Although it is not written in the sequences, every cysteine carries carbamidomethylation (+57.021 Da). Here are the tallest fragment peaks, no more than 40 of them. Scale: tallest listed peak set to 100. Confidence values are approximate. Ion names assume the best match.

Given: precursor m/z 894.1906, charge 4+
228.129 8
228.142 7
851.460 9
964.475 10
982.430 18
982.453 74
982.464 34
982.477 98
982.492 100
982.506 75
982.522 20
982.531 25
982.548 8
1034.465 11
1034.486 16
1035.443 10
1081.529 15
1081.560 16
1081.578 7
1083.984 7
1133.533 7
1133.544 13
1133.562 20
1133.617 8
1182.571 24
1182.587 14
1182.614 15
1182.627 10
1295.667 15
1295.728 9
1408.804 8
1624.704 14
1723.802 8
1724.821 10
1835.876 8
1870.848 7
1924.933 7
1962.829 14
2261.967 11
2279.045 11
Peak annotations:
- 982.477: y8
- 1081.560: y9
- 1182.587: y10
- 1295.667: y11
- 228.129: b2
- 1034.486: b10
- 1133.562: b11
- 1624.704: b15
- 1723.802: b16
- 2279.045: b21
- 1081.529: y19-NH3 2+
- 982.453: b18-NH3 2+
Match: VQVVNHNGDAVFDDNVEQGQLLTVPQNFAFMK - 90%
Monoisotopic mass: 3572.7358 Da; Precursor mass error: -0.7 ppm; Backbone bonds with an ion: 9 of 31; Precursor neutral mass: 3572.733 Da

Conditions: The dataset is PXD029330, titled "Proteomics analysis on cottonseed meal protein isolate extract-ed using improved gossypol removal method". The specimen is from Gossypium hirsutum. Alkaline protein extraction and acid precipitation, then 0.34 M phosphoric acid in 95% ethanol gossypol removal. Filter-based trypsin digestion. Nano-LC C18, 75 min gradient, TripleTOF 6600 data-dependent acquisition, top 30 precursors. The sample: material: cottonseed meal protein isolate; treatment: gossypol removal (phosphoric acid in ethanol). Protein cleavage by trypsin. Recorded on TripleTOF 6600.